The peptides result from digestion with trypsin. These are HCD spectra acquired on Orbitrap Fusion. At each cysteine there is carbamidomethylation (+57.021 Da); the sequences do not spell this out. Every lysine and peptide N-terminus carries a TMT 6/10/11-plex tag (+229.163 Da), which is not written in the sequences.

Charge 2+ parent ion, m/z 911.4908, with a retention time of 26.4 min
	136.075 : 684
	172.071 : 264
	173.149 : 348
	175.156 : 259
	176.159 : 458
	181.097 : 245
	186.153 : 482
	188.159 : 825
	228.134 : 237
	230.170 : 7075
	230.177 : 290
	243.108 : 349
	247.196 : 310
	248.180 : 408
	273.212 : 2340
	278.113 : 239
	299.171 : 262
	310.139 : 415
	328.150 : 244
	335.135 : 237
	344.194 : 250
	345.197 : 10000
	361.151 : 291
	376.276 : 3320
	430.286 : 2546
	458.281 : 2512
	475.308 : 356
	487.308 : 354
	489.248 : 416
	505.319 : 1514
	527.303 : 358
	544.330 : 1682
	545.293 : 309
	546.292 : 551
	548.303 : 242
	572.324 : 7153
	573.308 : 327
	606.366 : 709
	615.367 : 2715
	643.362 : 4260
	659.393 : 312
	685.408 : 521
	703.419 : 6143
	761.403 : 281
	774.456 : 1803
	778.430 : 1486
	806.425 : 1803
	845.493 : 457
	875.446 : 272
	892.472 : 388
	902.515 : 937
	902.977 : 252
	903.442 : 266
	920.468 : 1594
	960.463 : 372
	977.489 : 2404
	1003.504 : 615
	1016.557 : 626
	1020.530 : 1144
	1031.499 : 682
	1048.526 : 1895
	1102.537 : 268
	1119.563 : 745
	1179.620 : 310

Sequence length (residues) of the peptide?
13 residues in total.

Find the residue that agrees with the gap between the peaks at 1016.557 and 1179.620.
Observed difference: 163.063. Matching residue: tyrosine (Y). Residue mass: 163.063.

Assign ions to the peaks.
376.276: y1
505.319: y2
606.366: y3
703.419: y4
774.456: y5
845.493: y6
902.515: y7
1016.557: y8
1179.620: y9
345.197: b1
458.281: b2
572.324: b3
643.362: b4
806.425: b5
920.468: b6
977.489: b7
1048.526: b8
1119.563: b9
487.308: y2-H2O
685.408: y4-H2O
903.442: b6-NH3
960.463: b7-NH3
1031.499: b8-NH3
1102.537: b9-NH3
430.286: a2
544.330: a3
615.367: a4
778.430: a5
892.472: a6
1020.530: a8
902.977: precursor-NH3++
172.071: internal NG
228.134: internal IN
243.108: internal NGA
278.113: internal YN
299.171: internal INA
310.139: internal PTE-H2O
328.150: internal PTE
335.135: internal YNG
136.075: immonium Y
230.170: tag ion

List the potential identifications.
DINAYNGAAPTEK
Assignment confidence: 0.99

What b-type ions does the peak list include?
b1, b2, b3, b4, b5, b6, b7, b8 and b9.

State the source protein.
Peroxiredoxin-6 (Prdx6, O35244), residues 85 to 97.

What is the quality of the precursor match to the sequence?
The error is -0.2 ppm relative to the theoretical m/z of 911.4910.

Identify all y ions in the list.
y1, y2, y3, y4, y5, y6, y7, y8 and y9.